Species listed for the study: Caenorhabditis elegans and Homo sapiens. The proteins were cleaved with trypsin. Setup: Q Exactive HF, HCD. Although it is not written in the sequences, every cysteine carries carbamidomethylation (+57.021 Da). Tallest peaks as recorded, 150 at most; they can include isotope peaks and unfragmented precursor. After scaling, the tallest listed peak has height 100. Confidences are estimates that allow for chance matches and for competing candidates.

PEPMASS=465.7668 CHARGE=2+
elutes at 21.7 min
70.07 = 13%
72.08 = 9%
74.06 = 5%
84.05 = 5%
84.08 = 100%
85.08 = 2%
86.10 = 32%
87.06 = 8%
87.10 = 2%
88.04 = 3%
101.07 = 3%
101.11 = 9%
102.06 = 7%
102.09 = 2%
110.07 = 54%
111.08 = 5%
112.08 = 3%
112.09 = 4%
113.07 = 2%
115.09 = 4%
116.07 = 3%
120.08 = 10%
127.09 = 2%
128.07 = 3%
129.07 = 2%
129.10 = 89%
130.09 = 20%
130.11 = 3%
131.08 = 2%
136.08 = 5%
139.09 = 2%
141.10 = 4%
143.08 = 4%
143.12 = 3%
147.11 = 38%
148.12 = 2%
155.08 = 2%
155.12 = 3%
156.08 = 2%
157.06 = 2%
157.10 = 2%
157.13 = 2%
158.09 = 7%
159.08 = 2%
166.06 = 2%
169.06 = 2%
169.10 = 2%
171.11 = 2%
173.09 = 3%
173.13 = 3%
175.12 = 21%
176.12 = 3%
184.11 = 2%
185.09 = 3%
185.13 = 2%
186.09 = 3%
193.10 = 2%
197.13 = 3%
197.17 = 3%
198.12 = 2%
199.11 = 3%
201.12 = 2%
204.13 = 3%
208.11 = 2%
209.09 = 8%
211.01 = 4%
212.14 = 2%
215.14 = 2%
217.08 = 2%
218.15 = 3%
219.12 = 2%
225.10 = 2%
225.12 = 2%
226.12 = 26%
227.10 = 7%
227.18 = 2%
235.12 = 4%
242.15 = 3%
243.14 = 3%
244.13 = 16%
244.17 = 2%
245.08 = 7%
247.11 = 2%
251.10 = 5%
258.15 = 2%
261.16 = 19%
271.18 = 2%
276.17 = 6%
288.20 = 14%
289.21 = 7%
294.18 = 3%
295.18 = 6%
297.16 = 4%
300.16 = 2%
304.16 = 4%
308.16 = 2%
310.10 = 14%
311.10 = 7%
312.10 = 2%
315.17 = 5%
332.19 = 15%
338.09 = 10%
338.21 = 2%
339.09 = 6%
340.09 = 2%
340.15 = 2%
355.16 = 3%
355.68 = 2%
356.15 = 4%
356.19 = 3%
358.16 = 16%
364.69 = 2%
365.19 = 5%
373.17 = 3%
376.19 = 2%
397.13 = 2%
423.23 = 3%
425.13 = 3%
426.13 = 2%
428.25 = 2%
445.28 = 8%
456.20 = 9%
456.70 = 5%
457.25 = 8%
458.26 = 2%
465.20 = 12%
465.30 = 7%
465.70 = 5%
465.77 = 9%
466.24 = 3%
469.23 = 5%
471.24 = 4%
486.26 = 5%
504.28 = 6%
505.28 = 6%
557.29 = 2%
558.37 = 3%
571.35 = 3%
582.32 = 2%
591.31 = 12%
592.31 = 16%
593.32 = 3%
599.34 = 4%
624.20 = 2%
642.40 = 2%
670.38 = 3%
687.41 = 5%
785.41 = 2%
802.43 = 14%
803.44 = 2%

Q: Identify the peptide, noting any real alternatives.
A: KDELLANK
ID confidence: near certain, 99%

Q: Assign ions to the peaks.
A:
mz,ion
84.05,imm E-H2O
84.08,imm K-NH3
85.08,imm K-NH3 iso1
86.10,imm L/I
87.06,imm N
87.10,imm L/I iso1
88.04,imm D
101.11,a1
102.06,imm E
129.10,y1-H2O
130.09,y1-NH3
130.11,y1-H2O iso1
147.11,y1
148.12,y1 iso1
226.12,b2-H2O
227.10,b2-NH3
235.12,b4-NH3++
244.13,b2
261.16,y2
315.17,y3-NH3
332.19,y3
340.15,internal-DEL-H2O
355.16,b3-H2O
356.15,b3-NH3
358.16,internal-DEL
373.17,b3
428.25,y4-NH3
445.28,y4
457.25,precursor-NH3++
458.26,a4
465.77,precursor++
469.23,b4-NH3
486.26,b4
558.37,y5
571.35,a5
582.32,b5-NH3
599.34,b5
670.38,b6
687.41,y6
785.41,y7-NH3
802.43,y7
803.44,y7 iso1

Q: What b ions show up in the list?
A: b2, b3, b4, b5 and b6.